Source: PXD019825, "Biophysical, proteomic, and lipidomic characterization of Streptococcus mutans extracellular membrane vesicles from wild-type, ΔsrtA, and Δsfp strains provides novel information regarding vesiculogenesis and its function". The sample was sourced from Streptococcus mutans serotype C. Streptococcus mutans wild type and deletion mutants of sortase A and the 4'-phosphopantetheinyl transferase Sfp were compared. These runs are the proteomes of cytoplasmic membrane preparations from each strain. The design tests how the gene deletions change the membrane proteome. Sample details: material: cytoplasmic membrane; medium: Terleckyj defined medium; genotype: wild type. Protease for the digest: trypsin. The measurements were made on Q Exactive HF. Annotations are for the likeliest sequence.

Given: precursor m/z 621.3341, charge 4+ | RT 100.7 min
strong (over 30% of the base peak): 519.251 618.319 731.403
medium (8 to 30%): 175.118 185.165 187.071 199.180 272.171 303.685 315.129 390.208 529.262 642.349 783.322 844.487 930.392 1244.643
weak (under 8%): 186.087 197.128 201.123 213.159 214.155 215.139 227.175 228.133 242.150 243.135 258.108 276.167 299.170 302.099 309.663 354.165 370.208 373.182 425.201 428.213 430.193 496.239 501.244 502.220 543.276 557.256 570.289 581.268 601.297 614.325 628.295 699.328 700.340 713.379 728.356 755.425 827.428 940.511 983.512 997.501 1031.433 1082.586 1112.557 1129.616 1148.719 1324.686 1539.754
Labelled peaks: 175.118 [y1] | 185.165 [internal VL-28] | 186.087 [internal NA] | 187.071 [b2] | 199.180 [internal LL-28] | 213.159 [internal VL] | 214.155 [internal QL-28] | 215.139 [internal LE-28] | 227.175 [internal LL] | 228.133 [internal IN] | 242.150 [internal QL] | 243.135 [internal LE] | 258.108 [internal EQ] | 276.167 [y2] | 299.170 [internal AIN] | 302.099 [internal N(+0.98)GE] | 309.663 [y5^2+] | 315.129 [b3] | 370.208 [internal AAIN] | 373.182 [y3-17] | 390.208 [y3] | 428.213 [b4] | 430.193 [internal KN(+0.98)GE] | 501.244 [y4-18] | 502.220 [y4-17] | 519.251 [y4] | 529.262 [a5] | 557.256 [b5] | 601.297 [y5-17] | 618.319 [y5] | 628.295 [b6] | 699.328 [b7] | 731.403 [y6] | 844.487 [y7] | 997.501 [b10] | 1129.616 [y10] | 1244.643 [y11] | 1539.754 [b15]
Candidates, best first:
1. GEQLEAAINALKN(+0.98)GEVLLVENTR: 0.95
PTMs: deamidation on N13
Elemental formula: C106H180N30O38
Theoretical neutral mass: 2481.3075 Da
Mass error: -0.1 ppm
Backbone bonds with an ion: 17 of 22